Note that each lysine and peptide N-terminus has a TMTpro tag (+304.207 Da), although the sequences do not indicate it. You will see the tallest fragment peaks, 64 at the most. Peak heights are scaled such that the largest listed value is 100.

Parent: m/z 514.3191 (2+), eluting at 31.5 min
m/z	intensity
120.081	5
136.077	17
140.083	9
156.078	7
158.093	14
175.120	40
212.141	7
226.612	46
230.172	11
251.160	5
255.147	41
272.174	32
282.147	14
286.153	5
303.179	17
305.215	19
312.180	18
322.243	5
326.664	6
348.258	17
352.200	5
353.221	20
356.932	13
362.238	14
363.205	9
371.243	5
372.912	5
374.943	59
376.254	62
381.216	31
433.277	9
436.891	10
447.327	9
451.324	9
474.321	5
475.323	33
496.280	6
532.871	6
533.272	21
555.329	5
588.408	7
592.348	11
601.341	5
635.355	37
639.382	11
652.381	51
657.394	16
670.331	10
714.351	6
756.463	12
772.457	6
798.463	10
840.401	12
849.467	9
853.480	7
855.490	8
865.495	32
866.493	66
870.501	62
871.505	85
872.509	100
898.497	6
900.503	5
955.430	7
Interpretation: APPSVPR
Posterior probability: 99%
Error: +8.7 ppm
Bonds covered: 5 of 6
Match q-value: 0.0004
Source protein: Dynamin 3 (Dnm3, E0CXZ8)
Protein's organism: Mus musculus
Measured neutral mass: 1026.624 Da
Identified fragments: y1 at 175.120 | y2 at 272.174 | y3 at 371.243 | y5 at 555.329 | y6 at 652.381 | b1 at 376.254 | b4 at 657.394 | b5 at 756.463 | y1-NH3 at 158.093 | y2-NH3 at 255.147 | y6-NH3 at 635.355 | b4-H2O at 639.382 | a1 at 348.258 | int PPS at 282.147 | int PPSV at 381.216 | whole tag at 305.215

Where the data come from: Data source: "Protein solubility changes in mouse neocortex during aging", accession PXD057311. Sample from Mus musculus. The study examines how protein solubility changes in mouse neocortex during aging, profiling the insoluble proteome (insolubilome) as a readout of proteostasis. Neocortex tissue fractions from mice of different ages were labelled with 18-plex TMT, pooled and fractionated, so every run contains all conditions. Sample details: run type: fraction series; material: neocortex; fraction: basic pH fraction 54. Protease for the digest: trypsin. The peptide ions were fragmented by HCD; the mass spectrometer was Orbitrap Exploris 480.